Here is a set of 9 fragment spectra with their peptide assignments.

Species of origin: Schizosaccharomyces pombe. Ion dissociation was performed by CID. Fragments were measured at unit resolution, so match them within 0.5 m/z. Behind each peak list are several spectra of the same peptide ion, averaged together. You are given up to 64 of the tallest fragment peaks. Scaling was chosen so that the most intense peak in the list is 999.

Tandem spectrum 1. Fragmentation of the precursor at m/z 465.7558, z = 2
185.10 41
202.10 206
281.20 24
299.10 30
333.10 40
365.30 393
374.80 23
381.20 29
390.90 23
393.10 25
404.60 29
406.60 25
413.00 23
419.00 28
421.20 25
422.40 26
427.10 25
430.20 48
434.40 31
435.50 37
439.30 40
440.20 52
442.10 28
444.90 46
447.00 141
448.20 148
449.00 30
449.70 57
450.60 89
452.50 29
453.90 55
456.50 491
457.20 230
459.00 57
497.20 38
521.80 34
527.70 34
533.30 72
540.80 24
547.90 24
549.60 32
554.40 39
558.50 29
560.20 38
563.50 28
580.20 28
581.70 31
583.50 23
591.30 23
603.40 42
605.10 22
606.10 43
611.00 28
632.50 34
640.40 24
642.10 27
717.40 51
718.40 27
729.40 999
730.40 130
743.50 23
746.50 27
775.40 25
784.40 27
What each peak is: y2 333.10, y4 533.30, y6 729.40, y6++ 365.30, b2 202.10, b3 299.10, b7 784.40, b2-NH3 185.10, b3-H2O 281.20, b4-NH3 381.20, b6-H2O 580.20, p-H2O++ 456.50, y6 isotope 730.40
Candidate peptides:
#1 SNPVSLWK (99%)
Molecular formula: C43H67N11O12
Cleavages seen: 5 of 7

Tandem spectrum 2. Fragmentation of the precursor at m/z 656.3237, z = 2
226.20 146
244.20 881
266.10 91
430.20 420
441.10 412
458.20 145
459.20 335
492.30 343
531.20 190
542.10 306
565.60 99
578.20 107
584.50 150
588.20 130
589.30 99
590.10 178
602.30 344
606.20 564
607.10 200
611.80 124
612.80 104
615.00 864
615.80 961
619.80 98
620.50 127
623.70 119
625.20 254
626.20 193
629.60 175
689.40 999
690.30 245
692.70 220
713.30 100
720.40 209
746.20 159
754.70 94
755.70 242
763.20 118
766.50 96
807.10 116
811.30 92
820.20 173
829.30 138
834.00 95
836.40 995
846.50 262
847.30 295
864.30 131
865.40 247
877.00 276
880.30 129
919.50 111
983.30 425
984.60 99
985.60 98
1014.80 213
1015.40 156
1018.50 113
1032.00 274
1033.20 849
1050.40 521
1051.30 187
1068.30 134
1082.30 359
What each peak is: y2 244.20, y3 430.20, y4 531.20, y5 602.30, y6 689.40, y7 836.40, y8 983.30, y8++ 492.30, y9 1082.30, y9++ 542.10, b9 1068.30, y2-H2O 226.20, b4-H2O 458.20, b4-NH3 459.20, b8-H2O 864.30, b8-NH3 865.40, b9-H2O 1050.40, y6 isotope 690.30, b9-H2O isotope 1051.30
Candidate peptides:
#1 QTVM[+15.9949]FSATWPK (99%)
Molecular formula: C60H90N14O17S
Cleavages seen: 8 of 10

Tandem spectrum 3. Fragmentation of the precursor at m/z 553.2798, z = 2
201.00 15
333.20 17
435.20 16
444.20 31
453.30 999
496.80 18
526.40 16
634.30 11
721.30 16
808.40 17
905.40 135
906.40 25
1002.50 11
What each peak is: y3 333.20, y8 905.40, y8++ 453.30, y8 isotope 906.40
Candidate peptides:
#1 LSPSSWDSVK (99%)
Molecular formula: C49H76N12O17
Cleavages seen: 2 of 9

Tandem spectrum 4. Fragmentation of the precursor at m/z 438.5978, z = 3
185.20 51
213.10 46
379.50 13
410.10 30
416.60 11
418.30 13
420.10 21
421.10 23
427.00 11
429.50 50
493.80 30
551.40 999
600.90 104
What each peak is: y8++ 429.50, y9++ 493.80, y10++ 551.40, y11++ 600.90, b2 213.10, a2 185.20
Candidate peptides:
#1 IVDEVAIIASKR (90%)
Molecular formula: C58H104N16O18
Cleavages seen: 4 of 11

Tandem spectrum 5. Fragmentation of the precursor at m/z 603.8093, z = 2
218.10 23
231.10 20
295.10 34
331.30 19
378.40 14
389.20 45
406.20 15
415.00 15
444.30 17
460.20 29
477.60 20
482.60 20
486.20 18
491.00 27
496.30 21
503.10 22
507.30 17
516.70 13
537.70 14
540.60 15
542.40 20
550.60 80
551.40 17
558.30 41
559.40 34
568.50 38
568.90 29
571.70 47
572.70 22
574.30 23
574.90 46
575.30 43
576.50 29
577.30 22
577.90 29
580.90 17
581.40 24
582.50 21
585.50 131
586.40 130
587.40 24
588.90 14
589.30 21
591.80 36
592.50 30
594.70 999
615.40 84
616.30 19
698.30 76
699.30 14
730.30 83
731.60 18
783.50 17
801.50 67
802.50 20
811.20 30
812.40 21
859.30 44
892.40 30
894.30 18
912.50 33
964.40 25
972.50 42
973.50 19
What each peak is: y2 218.10, y5 558.30, y6 615.40, y7 730.30, y8 801.50, y9 964.40, b3-NH3 389.20, b4-NH3 460.20, b5-H2O 574.30, b5-NH3 575.30, b8-NH3 859.30, b9-NH3 972.50, p-H2O++ 594.70, y6 isotope 616.30, y8 isotope 802.50, b9-NH3 isotope 973.50
Candidate peptides:
#1 QNYADGNLIAK (99%)
Molecular formula: C52H83N15O18
Cleavages seen: 6 of 10

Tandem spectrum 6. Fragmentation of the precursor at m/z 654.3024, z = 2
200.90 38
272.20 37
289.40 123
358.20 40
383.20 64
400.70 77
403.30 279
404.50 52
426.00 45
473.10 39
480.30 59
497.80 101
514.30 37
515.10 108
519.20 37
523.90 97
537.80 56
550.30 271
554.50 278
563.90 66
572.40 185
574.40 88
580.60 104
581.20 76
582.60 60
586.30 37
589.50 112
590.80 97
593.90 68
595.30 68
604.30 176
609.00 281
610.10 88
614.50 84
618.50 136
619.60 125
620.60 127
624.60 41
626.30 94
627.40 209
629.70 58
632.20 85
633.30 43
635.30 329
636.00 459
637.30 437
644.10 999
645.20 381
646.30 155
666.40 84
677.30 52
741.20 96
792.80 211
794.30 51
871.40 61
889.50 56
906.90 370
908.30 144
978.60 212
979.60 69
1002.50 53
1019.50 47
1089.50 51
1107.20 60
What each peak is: y2 289.40, y3 403.30, y4 550.30, y8 978.60, y9++ 554.50, b5 515.10, b6 644.10, b9 1019.50, y2-NH3 272.20, y7-H2O 889.50, y9-H2O 1089.50, b4-H2O 383.20, b6-H2O 626.30, b6-NH3 627.40, b9-NH3 1002.50, y8 isotope 979.60
Candidate peptides:
#1 LSEANENFNNR (99%)
Molecular formula: C53H82N18O21
Cleavages seen: 7 of 10

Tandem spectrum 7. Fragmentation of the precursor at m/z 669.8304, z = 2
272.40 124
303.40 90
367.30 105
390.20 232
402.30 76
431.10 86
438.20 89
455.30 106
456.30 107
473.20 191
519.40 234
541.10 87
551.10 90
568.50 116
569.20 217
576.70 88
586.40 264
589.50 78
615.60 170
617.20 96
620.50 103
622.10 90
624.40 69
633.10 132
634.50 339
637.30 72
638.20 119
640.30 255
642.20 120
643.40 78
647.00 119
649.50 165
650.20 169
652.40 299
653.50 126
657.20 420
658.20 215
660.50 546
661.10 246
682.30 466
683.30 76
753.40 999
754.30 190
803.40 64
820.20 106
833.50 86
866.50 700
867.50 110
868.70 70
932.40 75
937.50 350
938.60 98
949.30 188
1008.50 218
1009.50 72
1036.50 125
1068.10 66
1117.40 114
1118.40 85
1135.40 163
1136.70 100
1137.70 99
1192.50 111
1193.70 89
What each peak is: y4 390.20, y5 519.40, y6 682.30, y7 753.40, y8 866.50, y9 937.50, y10 1008.50, b4 402.30, b5 473.20, b6 586.40, b7 657.20, b9 949.30, b10 1036.50, b11 1135.40, b12 1192.50, b7-NH3 640.30, b8-NH3 803.40, b9-NH3 932.40, b6-NH3 or y11++ 569.20, p-H2O++ 660.50, b7 isotope 658.20, y6 isotope 683.30, y7 isotope 754.30, y8 isotope 867.50, y9 isotope 938.60, y10 isotope 1009.50, b12 isotope 1193.70
Candidate peptides:
#1 SNEAAIAYESVGK (99%)
Molecular formula: C57H91N15O22
Cleavages seen: 10 of 12

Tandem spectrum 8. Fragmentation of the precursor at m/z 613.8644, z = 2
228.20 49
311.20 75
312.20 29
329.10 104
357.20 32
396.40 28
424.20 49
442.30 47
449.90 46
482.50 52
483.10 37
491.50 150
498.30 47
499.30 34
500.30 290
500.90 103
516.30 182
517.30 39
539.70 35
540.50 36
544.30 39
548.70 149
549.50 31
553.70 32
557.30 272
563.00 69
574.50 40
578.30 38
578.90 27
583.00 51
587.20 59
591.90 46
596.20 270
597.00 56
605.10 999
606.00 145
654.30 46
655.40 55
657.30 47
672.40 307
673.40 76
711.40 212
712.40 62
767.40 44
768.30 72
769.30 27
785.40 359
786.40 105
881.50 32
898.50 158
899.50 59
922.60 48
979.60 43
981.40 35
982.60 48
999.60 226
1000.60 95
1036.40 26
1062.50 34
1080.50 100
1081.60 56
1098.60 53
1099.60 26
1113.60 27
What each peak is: y5 516.30, y6 672.40, y7 785.40, y8 898.50, y9 999.60, y9++ 500.30, y10 1113.60, y10++ 557.30, b2 228.20, b3 329.10, b4 442.30, b6 711.40, b8 922.60, b9 979.60, b10 1080.50, y5-H2O 498.30, y6-H2O 654.30, y6-NH3 655.40, y7-H2O 767.40, y7-NH3 768.30, y8-NH3 881.50, y9-NH3 982.60, y9-H2O++ 491.50, b3-H2O 311.20, b4-H2O 424.20, b10-H2O 1062.50, p-H2O++ 605.10, y5 isotope 517.30, y6 isotope 673.40, b6 isotope 712.40, y7-NH3 isotope 769.30, y7 isotope 786.40, y8 isotope 899.50, y9 isotope 1000.60, b10 isotope 1081.60
Candidate peptides:
#1 INTLIRPNGTK (99%)
Molecular formula: C53H95N17O16
Cleavages seen: 9 of 10

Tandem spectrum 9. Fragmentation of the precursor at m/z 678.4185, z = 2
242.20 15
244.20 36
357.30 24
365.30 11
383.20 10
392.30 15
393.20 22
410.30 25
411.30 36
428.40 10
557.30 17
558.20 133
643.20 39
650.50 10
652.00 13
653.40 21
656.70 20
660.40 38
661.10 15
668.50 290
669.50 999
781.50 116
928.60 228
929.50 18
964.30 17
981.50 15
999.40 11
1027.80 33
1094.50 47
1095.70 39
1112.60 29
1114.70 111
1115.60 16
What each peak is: y2 244.20, y3 357.30, y6 668.50, y7 781.50, y8 928.60, y9 1027.80, y10 1114.70, b2 242.20, b10 1112.60, b4-H2O 410.30, b4-NH3 411.30, b5-H2O 557.30, a6 660.40, b5-NH3 or y10++ 558.20, p-H2O++ 669.50, y8 isotope 929.50, y10 isotope 1115.60
Candidate peptides:
#1 QLSVFLPTIIPK (99%)
Molecular formula: C66H110N14O16
Cleavages seen: 7 of 11